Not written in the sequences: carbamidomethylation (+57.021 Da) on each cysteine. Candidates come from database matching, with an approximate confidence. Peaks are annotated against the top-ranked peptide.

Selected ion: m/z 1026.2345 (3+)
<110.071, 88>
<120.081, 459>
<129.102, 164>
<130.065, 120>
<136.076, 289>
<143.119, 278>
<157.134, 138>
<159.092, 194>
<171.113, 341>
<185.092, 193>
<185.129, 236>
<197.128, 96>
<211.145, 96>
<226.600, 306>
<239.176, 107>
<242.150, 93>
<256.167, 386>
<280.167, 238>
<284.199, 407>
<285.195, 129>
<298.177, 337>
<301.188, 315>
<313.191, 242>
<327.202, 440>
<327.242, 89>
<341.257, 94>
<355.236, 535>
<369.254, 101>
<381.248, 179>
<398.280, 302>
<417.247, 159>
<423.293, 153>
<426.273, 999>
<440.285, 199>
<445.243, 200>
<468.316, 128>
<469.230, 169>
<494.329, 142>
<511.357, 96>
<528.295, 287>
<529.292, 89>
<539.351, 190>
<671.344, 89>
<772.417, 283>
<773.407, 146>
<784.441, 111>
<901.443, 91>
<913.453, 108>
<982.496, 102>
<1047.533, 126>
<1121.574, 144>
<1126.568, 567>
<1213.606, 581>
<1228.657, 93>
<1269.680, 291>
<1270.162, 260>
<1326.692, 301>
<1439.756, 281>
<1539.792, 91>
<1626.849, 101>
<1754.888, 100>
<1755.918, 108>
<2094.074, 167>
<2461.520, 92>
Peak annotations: 528.30 y4, 772.42 y6 +PF, 901.44 y7 +E, 1126.57 y9 +PQ, 1213.61 y10 +S, 1326.69 y11 +L, 1439.76 y12 +L, 1754.89 y15 +ESV, 2094.07 y18 +PQ(deam)I, 1047.53 y18^2, 1269.68 y22^2, 171.11 b2 +AV, 284.20 b3 +L, 355.24 b4 +A, 426.27 b5 +A, 539.35 b6 +L, 129.10 y1-H2O, 143.12 a2, 327.24 a4, 398.28 a5, 157.13 int. LA-CO, 185.09 int. PS, 185.13 int. LA, 211.15 int. LP, 256.17 int. LAA, 280.17 int. LPS-H2O, 298.18 int. LPS, 369.25 int. LAAL, 445.24 int. PSIF, 469.23 int. PQ(deam)IE, 671.34 int. PSIFPQ(deam), 110.07 imm. H, 120.08 imm. F
Best candidate: AVLAALPSIFPQ(deam)IESVLLSPQEPFPHFK (prob. 0.35) or other (prob. 0.65)
Measured neutral mass: 3075.682 Da

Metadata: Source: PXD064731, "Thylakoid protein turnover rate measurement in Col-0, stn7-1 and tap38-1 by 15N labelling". Sample source (organism): Arabidopsis thaliana. Sample details: strain: Col-0; genotype: wild type; treatment: 15N metabolic labelling. The proteins were cleaved with trypsin. Acquired on Orbitrap Exploris 240 with HCD.